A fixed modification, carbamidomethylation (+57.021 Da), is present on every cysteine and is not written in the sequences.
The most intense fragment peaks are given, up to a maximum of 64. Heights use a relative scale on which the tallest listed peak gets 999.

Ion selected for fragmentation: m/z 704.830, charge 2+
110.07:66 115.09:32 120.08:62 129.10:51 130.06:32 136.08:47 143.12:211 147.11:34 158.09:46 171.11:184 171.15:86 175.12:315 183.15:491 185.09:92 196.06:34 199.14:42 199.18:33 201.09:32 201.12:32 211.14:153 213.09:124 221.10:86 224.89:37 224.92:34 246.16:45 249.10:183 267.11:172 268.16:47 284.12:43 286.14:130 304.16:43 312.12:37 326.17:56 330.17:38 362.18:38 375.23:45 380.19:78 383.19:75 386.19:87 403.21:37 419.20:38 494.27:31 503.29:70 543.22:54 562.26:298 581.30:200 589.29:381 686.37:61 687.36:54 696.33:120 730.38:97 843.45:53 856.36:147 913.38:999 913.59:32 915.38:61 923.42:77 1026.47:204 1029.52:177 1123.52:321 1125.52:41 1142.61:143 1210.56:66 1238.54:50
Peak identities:
| m/z | ion |
|---|---|
| 175.12 | y1 |
| 246.16 | y2 |
| 581.30 | y5 |
| 696.33 | y6 |
| 856.36 | y7 |
| 913.38 | y8 |
| 1026.47 | y9 |
| 1123.52 | y10 |
| 562.26 | y10^2+ |
| 1238.54 | y11 |
| 171.11 | b2 |
| 286.14 | b3 |
| 383.19 | b4 |
| 158.09 | y1-NH3 |
| 143.12 | a2 |
| 183.15 | internal-PI-CO |
| 185.09 | internal-DP-CO |
| 211.14 | internal-PI |
| 213.09 | internal-DP |
| 268.16 | internal-PIG |
| 284.12 | internal-ADP |
| 326.17 | internal-DPI |
| 543.22 | internal-PIGCD |
| 120.08 | imm. F |
Candidate peptides:
1) VADPIGCDSFTAR	very strong
Modifications: only the fixed ones
Calculated monoisotopic mass: 1407.6453 Da
Backbone bonds with an ion: 9 of 12
Order not shown by the fragments: V1-A2, S9-T11

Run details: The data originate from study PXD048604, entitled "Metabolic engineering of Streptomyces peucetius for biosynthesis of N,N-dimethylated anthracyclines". The specimen is from Streptomyces peucetius subsp. caesius. The proteins were cleaved with trypsin. Spectra were recorded on Q Exactive HF using HCD fragmentation.